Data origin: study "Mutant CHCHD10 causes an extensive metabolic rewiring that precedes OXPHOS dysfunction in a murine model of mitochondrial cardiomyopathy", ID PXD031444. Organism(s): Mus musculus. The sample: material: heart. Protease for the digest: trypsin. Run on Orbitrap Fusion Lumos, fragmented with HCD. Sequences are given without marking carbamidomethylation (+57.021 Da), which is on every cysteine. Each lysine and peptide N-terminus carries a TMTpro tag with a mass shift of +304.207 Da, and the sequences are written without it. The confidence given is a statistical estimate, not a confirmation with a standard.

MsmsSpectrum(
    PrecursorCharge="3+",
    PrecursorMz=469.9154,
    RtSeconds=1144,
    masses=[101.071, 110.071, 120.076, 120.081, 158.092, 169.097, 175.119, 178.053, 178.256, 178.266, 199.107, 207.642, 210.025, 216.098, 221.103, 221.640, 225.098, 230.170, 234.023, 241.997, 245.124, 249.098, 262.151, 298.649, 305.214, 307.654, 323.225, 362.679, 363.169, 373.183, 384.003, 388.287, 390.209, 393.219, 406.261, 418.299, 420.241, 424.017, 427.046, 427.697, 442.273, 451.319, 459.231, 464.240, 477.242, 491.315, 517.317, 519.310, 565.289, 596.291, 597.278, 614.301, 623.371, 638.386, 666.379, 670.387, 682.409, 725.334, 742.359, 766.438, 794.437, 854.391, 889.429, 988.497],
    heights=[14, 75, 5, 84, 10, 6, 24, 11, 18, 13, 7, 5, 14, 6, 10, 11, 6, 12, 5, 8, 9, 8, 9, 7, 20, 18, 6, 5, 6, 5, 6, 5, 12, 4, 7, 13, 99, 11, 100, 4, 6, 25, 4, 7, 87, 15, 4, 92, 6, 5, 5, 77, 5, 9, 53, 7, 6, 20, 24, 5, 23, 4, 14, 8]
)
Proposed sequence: DVFQHSQSR
Estimated confidence: 99%
Other contenders: none
Modified residues: only the fixed ones | Matched intensity: 71% | Bond coverage: 8 of 8 | Source protein: Constitutive coactivator of PPAR-gamma-like protein 1 (FAM120A, Q6A0A9) | Protein positions: 305-313 | Taxon: Mus musculus | Observed mass: 1406.724 Da | Stretches of unproven order: none
Marked peaks: {"101.071": "imm. Q", "110.071": "imm. H", "120.081": "imm. F", "158.092": "y1-NH3", "175.119": "y1", "216.098": "int SQ", "225.098": "int HS", "245.124": "y2-NH3", "262.151": "y2", "298.649": "y5-H2O++", "305.214": "cleaved tag", "307.654": "y5++", "362.679": "y6-H2O++", "363.169": "y6-NH3++", "373.183": "y3-NH3", "390.209": "y3", "420.241": "b1", "459.231": "y4-H2O", "464.240": "prec-NH3+++", "477.242": "y4", "491.315": "a2", "519.310": "b2", "565.289": "b7-NH3++", "596.291": "y5-H2O", "597.278": "y5-NH3", "614.301": "y5", "638.386": "a3", "666.379": "b3", "725.334": "y6-NH3", "742.359": "y6", "766.438": "a4", "794.437": "b4", "889.429": "y7", "988.497": "y8"}